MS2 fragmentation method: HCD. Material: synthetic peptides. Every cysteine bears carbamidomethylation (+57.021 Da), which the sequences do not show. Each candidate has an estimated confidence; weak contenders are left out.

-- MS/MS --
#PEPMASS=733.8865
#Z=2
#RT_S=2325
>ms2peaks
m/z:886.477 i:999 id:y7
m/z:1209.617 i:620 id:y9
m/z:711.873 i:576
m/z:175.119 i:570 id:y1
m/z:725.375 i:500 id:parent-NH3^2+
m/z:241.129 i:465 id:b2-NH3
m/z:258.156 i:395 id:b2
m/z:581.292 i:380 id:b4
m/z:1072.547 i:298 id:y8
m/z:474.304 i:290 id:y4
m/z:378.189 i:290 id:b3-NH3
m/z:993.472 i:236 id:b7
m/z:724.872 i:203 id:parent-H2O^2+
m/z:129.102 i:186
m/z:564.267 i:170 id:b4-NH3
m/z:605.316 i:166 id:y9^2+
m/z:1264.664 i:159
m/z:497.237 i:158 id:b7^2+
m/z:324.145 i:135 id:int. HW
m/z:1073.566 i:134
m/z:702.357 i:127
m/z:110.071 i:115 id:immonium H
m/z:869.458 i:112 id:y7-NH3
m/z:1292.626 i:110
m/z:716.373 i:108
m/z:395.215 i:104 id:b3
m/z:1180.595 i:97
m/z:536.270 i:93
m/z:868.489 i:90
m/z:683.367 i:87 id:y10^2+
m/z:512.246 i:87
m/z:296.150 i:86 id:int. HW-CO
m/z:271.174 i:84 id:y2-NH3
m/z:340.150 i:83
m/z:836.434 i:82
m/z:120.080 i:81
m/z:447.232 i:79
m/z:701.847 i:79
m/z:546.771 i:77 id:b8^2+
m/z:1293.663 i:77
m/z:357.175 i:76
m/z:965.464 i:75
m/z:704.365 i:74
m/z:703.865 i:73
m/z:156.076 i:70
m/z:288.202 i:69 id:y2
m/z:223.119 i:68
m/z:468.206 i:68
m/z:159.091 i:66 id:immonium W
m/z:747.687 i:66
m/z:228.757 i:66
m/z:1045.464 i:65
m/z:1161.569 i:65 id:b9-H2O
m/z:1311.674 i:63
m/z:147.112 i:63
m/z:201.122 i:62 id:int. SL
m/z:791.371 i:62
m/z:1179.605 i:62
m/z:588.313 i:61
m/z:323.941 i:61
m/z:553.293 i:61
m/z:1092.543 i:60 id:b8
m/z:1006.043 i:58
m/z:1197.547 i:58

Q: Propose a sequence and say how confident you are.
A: TRHWPWEVSLR 0.99

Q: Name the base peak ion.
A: The ion observed at m/z 886.477 is y7. It represents the last 7 residues (PWEVSLR), charge 1+.

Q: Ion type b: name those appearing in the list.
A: b2, b3, b4, b7 and b8.

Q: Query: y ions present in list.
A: y1, y2, y4, y7, y8, y9 and y10.

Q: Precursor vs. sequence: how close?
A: We calculate m/z 733.8862, so the error is +0.4 ppm.